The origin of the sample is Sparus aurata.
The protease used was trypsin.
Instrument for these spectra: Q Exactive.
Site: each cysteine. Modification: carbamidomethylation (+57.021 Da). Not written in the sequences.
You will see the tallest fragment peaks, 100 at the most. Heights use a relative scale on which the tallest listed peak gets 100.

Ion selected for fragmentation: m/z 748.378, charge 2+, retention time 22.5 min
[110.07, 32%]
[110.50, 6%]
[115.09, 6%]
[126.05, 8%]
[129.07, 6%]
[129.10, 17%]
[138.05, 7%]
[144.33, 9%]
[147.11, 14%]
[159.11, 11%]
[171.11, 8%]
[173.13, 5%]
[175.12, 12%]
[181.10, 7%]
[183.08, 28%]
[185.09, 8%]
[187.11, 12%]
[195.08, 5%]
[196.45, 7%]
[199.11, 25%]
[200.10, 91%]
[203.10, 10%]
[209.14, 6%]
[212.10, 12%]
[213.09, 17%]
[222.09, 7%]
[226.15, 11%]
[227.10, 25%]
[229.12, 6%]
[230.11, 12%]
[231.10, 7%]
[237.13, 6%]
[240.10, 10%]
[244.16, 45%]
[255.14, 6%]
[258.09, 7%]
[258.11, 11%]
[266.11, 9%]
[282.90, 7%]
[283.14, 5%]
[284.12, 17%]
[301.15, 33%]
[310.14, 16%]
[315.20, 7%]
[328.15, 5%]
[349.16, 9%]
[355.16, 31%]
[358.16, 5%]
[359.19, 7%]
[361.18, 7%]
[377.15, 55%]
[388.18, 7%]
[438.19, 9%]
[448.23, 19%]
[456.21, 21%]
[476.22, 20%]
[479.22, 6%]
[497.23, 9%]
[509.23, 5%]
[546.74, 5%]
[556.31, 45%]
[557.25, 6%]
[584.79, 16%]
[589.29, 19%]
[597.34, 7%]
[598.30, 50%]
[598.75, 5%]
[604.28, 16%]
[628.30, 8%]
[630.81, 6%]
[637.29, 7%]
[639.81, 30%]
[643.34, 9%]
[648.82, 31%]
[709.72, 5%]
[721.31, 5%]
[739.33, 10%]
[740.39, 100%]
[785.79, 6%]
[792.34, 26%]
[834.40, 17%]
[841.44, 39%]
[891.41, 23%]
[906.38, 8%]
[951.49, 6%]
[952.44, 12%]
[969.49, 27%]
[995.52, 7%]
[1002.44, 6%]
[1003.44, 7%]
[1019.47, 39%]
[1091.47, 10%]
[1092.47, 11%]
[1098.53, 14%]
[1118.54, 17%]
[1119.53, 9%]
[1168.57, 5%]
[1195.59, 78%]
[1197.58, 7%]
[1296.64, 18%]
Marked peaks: 129.10 [y(1)-H2O], 147.11 [y(1)], 171.11 [int. TP-CO], 181.10 [int. TP-H2O], 183.08 [b(2)-NH3], 185.09 [int. PS], 199.11 [int. TP], 200.10 [b(2)], 212.10 [int. QT-H2O], 226.15 [y(2)-H2O], 227.10 [int. PE], 230.11 [int. QT], 240.10 [int. EQ-H2O], 244.16 [y(2)], 258.11 [int. EQ], 283.14 [b(3)-H2O], 284.12 [b(3)-NH3], 301.15 [b(3)], 310.14 [int. TPE-H2O], 315.20 [y(3)], 328.15 [int. TPE], 355.16 [int. PEQ], 456.21 [int. QTPE], 497.23 [int. PSPGSA], 509.23 [b(5)-H2O], 556.31 [y(6)], 589.29 [y(12)-H2O^2], 598.30 [y(12)^2], 637.29 [b(6)-H2O], 639.81 [y(13)-H2O^2], 643.34 [y(7)], 648.82 [y(13)^2], 739.33 [b(7)-NH3], 740.39 [y(8)], 841.44 [y(9)], 951.49 [y(10)-H2O], 969.49 [y(10)], 1019.47 [b(10)-H2O], 1098.53 [y(11)], 1195.59 [y(12)], 1296.64 [y(13)]
Match: AQTPEQTPSPGSAPK (90%)
Mods: none
Molecular formula: C63H102N18O24
Share of listed intensity explained: 62%
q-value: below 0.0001
Source protein: Microtubule-associated protein futsch-like (LOC115570066, A0A671YP83)
Species: Sparus aurata
Neutral mass: 1494.741 Da
Order taken from the database: A1-Q2, P10-S12